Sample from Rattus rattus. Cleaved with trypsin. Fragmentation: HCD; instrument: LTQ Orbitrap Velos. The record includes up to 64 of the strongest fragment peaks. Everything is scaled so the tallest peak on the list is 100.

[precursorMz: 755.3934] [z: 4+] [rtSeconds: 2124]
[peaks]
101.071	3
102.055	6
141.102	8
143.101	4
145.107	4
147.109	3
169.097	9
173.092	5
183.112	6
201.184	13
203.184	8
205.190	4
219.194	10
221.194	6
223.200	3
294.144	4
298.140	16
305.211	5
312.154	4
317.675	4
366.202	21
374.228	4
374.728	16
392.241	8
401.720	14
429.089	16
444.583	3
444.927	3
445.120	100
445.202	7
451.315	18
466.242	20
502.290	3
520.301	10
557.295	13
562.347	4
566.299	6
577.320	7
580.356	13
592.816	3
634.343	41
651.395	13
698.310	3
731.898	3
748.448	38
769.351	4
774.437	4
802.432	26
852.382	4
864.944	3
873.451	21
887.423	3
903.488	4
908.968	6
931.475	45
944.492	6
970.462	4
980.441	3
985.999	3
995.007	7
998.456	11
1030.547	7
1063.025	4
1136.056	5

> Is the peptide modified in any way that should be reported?
Yes. The peptide carries the following: an iTRAQ 8-plex tag on the N-terminus and an iTRAQ 8-plex tag on K24.

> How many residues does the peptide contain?
It has 24 residues.

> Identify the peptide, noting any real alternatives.
1) (+304.21)-SQGGPAEVTAAPADREEATQPAEK(+304.21) [secure]

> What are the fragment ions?
451.315 → y1+
580.356 → y2+
651.395 → y3+
748.448 → y4+
374.728 → y4++
731.898 → y10++
873.451 → y13++
908.968 → y14++
944.492 → y15++
995.007 → y16++
392.241 → b1+
520.301 → b2+
577.320 → b3+
634.343 → b4+
802.432 → b6+
931.475 → b7+
1030.547 → b8+
1136.056 → b20++
562.347 → y2-H2O+
864.944 → y13-NH3++
502.290 → b2-H2O+
1063.025 → b19-H2O++
774.437 → a6+
903.488 → a7+
141.102 → internal PA-CO
169.097 → internal PA
173.092 → internal TA
298.140 → internal PAE
698.310 → internal PADREE
101.071 → Q immonium
102.055 → E immonium
305.211 → tag ion